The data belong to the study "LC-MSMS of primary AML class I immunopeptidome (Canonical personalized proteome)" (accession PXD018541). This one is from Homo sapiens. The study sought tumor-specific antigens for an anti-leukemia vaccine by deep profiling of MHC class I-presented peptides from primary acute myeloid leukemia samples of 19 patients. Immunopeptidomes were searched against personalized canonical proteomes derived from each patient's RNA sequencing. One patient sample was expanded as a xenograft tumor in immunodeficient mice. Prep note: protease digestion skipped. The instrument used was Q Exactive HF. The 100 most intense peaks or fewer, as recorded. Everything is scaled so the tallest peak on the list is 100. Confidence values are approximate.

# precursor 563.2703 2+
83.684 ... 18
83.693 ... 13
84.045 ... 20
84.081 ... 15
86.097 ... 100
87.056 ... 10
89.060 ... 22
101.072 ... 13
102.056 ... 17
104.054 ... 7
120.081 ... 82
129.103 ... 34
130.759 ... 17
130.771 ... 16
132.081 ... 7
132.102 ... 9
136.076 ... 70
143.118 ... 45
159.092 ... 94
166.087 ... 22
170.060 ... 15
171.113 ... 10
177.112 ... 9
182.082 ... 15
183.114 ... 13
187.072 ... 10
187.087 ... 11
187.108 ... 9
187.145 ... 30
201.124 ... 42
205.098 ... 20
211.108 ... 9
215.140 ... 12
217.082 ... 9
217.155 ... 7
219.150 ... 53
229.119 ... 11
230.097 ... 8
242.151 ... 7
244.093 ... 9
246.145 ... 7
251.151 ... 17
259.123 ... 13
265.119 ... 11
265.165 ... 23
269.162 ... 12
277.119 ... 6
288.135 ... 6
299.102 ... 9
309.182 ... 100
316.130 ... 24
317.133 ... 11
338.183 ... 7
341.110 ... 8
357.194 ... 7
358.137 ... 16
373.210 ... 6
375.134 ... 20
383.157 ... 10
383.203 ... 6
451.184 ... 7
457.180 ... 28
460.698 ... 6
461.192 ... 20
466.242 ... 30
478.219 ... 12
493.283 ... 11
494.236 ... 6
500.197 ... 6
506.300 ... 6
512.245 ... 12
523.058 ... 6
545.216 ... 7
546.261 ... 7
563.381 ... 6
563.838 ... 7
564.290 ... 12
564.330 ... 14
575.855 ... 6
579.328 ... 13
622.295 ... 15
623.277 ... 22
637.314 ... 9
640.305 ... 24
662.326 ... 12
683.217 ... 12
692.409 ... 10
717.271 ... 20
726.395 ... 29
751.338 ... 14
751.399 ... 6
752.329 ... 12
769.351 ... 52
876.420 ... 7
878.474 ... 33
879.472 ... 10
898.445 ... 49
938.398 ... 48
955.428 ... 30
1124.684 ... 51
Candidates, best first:
- GLWEQENHL - high
Mods: none | Formula: C50H72N14O16 | Theoretical neutral mass: 1124.5251 Da | Mass error: +0.9 ppm | Matched intensity: 31% | Protein: KATNB1-like protein 1 (KATNBL1, Q9H079) | Location: 274-282 | Protein's organism: Homo sapiens | Neutral mass: 1124.526 Da | Order taken from the database: G1-L2
Matched peaks:
- y1 +L, 132.102
- y2 +H, 269.162
- y3 +N, 383.203
- y4 +E, 512.245
- y5 +Q, 640.305
- y6 +E, 769.351
- y7 +W, 955.428
- y7^2, 478.219
- b2 +GL, 171.113
- b3 +W, 357.194
- y2-18, 251.151
- y4-18, 494.236
- y5-18, 622.295
- y5-17, 623.277
- y6-18, 751.338
- y6-17, 752.329
- y7-17, 938.398
- a2, 143.118
- Imm-E-18, 84.045
- Imm-L/I, 86.097
- Imm-N, 87.056
- Imm-Q, 101.072
- Imm-E, 102.056
- Imm-W, 159.092